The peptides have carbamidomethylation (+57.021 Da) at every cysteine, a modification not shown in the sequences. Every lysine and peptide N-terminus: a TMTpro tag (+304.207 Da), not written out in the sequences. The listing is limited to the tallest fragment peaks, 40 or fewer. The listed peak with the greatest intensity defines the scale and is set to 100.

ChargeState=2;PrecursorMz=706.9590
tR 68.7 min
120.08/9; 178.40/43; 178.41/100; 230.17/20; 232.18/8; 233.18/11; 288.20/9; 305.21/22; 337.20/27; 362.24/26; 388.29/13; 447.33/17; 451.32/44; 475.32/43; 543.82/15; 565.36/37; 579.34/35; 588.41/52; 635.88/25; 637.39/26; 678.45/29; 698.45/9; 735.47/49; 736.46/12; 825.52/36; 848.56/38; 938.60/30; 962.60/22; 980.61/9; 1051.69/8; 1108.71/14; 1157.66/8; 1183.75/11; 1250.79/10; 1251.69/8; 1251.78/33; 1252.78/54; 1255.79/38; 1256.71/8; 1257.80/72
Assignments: 120.08: immonium F; 305.21: intact tag; 362.24: b(1); 447.33: a(2); 451.32: y(1); 475.32: b(2); 565.36: y(2); 588.41: b(3); 678.45: y(3); 698.45: precursor-NH3^2; 735.47: b(4); 825.52: y(4); 848.56: b(5); 938.60: y(5); 962.60: b(6); 1051.69: y(6)
Possible identities:
1. GILFLNK [strong]
2. GLLFINK [very weak]
I/L variants: identical fragment masses.
Modifications: only the fixed ones
Formula: C55[13C]14H115N11[15N]4O15
Precursor mass error: -1.0 ppm
Bonds covered: 6 of 6
Observed mass: 1411.903 Da
Order taken from the database: none

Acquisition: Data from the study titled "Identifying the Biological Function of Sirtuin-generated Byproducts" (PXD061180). The sample was prepared from Homo sapiens. The sample: strain: HCT116; material: cell lysate; extract: soluble fraction after 48-58 °C heat gradient; multiplexed treatments: water control, O-acetyl-ADP-ribose, ADP-ribose, nicotinamide, NAD, AMP (1 mM each). The digestion used trypsin. Run on Orbitrap Fusion Lumos, fragmented with HCD.